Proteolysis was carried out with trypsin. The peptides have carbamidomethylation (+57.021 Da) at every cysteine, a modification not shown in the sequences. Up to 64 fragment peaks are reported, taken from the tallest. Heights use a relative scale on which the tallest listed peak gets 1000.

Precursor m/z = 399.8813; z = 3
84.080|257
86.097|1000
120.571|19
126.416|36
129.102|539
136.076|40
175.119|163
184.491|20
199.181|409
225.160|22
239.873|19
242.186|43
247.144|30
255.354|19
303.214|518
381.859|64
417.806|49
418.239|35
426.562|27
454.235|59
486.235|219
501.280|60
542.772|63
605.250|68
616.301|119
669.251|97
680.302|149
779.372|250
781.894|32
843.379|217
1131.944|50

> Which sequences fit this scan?
LIKYDM[Oxidation]DKR
Conf.: 0.99

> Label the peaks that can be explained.
84.080 imm. K-NH3 | 86.097 imm. L/I | 136.076 imm. Y | 175.119 y1 | 199.181 a2 | 242.186 internal-IK | 303.214 y2 | 418.239 y3 | 454.235 y7-CH4SO^2+ | 486.235 y7^2+ | 501.280 y4-CH4SO | 542.772 y8^2+ | 680.302 y5 | 779.372 y6-CH4SO | 843.379 y6

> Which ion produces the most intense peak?
Ion: imm. L/I. m/z: 86.097. Corresponds to the immonium ion of leucine or isoleucine.

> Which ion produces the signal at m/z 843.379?
Identity of m/z 843.379: y6 - the last 6 residues (YDMDKR), charge 1+.